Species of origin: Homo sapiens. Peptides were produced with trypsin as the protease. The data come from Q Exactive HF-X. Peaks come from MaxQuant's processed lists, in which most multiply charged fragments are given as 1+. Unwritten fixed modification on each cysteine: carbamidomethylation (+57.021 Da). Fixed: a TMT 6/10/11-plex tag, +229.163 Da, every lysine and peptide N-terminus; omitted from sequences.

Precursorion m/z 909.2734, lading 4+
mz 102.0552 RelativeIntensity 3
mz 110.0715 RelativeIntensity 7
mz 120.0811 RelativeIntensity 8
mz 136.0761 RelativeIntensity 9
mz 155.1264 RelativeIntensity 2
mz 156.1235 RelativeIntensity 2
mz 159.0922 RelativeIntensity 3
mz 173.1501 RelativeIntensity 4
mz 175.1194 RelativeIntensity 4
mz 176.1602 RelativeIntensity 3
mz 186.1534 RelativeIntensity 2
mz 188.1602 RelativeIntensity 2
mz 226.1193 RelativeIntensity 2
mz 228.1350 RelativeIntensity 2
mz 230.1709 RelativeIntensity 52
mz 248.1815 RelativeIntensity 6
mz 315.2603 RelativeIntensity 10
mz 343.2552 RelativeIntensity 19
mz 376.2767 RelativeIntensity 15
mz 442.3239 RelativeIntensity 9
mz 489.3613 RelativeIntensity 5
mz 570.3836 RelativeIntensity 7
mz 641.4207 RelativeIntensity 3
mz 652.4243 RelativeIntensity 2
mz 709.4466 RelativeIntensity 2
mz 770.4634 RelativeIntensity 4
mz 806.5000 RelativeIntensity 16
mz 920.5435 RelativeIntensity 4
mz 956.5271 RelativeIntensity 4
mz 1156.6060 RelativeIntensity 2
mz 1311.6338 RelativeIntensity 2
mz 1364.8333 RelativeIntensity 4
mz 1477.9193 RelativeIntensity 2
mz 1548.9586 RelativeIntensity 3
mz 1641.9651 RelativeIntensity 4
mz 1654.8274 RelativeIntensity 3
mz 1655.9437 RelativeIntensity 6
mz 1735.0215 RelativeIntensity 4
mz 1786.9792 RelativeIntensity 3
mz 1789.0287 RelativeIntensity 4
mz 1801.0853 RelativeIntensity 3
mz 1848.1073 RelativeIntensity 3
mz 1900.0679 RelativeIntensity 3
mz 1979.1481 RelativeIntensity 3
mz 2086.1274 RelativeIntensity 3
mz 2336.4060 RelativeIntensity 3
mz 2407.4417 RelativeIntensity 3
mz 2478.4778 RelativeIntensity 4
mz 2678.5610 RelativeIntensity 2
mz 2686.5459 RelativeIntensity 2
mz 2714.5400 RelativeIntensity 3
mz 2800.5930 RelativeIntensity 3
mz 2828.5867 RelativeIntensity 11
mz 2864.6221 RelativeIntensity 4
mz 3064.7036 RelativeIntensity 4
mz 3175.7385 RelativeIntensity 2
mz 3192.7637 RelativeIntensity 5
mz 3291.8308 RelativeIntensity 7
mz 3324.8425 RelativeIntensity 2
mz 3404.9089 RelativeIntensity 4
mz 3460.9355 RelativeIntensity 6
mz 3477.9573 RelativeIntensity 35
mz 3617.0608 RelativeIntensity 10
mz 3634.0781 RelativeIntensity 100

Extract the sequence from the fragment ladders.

The neutral mass of the precursor (m/z 909.2734, 4+) is 3633.064 Da.

y ladder, read from the C-terminal end, beginning with water plus a proton (19.018):
y1 376.2767: +357.2589 = K(+229.16)
y2 489.3613: +113.0846 = L/I
y3 652.4243: +163.0630 = Y
y4 709.4466: +57.0223 = G
y5 806.5000: +97.0534 = P
y6 920.5435: +114.0435 = N
y8 1364.8333: +444.2898 = a gap that could be K(+229.16) + S
y9 1477.9193: +113.0860 = L/I
y10 1548.9586: +71.0393 = A
y? 1735.0215: +186.0629 = a gap that could be W, or A + D, or E + G
y? 1848.1073: +113.0858 = L/I
y? 1979.1481: +131.0408 = M
y? 2336.4060: +357.2579 = K(+229.16)
y? 2407.4417: +71.0357 = A
y? 2478.4778: +71.0361 = A
y? 2678.5610: +200.0832 = a gap that could be A + E
y? 2864.6221: +186.0611 = a gap that could be W, or A + D, or E + G
y? 3064.7036: +200.0815 = a gap that could be A + E
y? 3192.7637: +128.0601 = Q
y? 3291.8308: +99.0671 = V
Between the last y ion and the whole peptide (MH+): 342.24 = L/I with the terminal +229.16

b series, reading in from the N-terminus, initial value a proton (1.007):
b1 343.2552: +342.2479 = L/I with the terminal +229.16
b2 442.3239: +99.0687 = V
b3 570.3836: +128.0597 = Q
b4 641.4207: +71.0371 = A
b5 770.4634: +129.0427 = E
b? 956.5271: +186.0637 = a gap that could be W, or A + D, or E + G
b? 1156.6060: +200.0789 = a gap that could be A + E
b? 1655.9437: +499.3377 = a gap that this step does not resolve
b? 1786.9792: +131.0355 = M
b? 1900.0679: +113.0887 = L/I
b? 2086.1274: +186.0595 = a gap that could be W, or A + D, or E + G
b? 2714.5400: +628.4126 = a gap that this step does not resolve
b? 2828.5867: +114.0467 = N

Sequence with mass gaps: LVQAE<186.0637><200.0789>AAKML<186.0595>AL<444.2898>NPGYLK. L stands for leucine or isoleucine, which have the same mass.

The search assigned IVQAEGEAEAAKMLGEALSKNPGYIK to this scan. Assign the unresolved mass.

186.0637: GE, 186.064 by calculation
200.0789: AE, 200.080 by calculation
186.0595: GE, 186.064 by calculation
444.2898: SK[TMT6plex], 444.290 by calculation
Peptide mass: 3633.062 Da (calculated).

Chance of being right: 99%
Explained peaks: {"3634.0781": "precursor", "230.1709": "tag ion", "343.2552": "b1", "806.5000": "y5", "376.2767": "y1", "2828.5867": "b21", "315.2603": "a1", "442.3239": "b2", "136.0761": "immonium Y", "3291.8308": "y25", "570.3836": "b3", "1655.9437": "b12", "489.3613": "y2", "3192.7637": "y24", "956.5271": "b7", "770.4634": "b5", "2864.6221": "y21", "2478.4778": "y17", "3064.7036": "y23", "1735.0215": "y12", "1364.8333": "y8", "920.5435": "y6", "641.4207": "b4", "1979.1481": "y14", "1900.0679": "b14", "1548.9586": "y10", "1848.1073": "y13", "1786.9792": "b13", "2407.4417": "y16", "2714.5400": "b20", "2336.4060": "y15", "2086.1274": "b16", "102.0552": "immonium E", "2800.5930": "a21", "228.1350": "int VQ", "2678.5610": "y19", "1156.6060": "b9", "3175.7385": "y24-NH3", "2686.5459": "a20", "652.4243": "y3", "709.4466": "y4", "1477.9193": "y9"}